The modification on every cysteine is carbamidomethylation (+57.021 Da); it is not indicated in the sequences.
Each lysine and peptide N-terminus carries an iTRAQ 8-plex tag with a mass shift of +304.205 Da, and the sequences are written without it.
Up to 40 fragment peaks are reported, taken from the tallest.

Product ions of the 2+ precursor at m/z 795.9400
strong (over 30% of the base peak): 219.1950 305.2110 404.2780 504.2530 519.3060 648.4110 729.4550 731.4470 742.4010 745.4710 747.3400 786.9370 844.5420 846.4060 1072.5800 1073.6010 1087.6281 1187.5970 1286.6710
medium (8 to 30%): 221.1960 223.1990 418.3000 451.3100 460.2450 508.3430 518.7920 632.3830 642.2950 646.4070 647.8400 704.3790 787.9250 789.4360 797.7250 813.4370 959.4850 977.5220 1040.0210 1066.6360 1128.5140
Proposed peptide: VDLIVGADGANSR (prob. 99%)
PTMs: only the fixed ones; Elemental formula: C60[13C]7H115N20[15N]O23; Calculated monoisotopic mass: 1589.8680 Da; Share of listed intensity explained: 57%; Cleavages seen: 6 of 12; Source protein: Geranylgeranyl diphosphate reductase, chloroplastic (PTTT1_LOCUS1495, A0A8J9T4A5); Protein positions: 91-103; Precursor neutral mass: 1589.865 Da
Ions assigned:
intact tag 305.2110
b1 404.2780
y5 504.2530
b2 519.3060
b3 632.3830
b4 745.4710
y8 747.3400
precursor-H2O^2+ 786.9370
b5 844.5420
y9 846.4060
y10 959.4850
y11 1072.5800
b8 1087.6281
y12 1187.5970

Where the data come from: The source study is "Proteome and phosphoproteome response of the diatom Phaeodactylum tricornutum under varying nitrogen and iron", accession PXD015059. In terms of species, the sample is from Phaeodactylum tricornutum. Sample conditions: material: cells. The digestion used trypsin. Data acquired on LTQ Orbitrap Velos.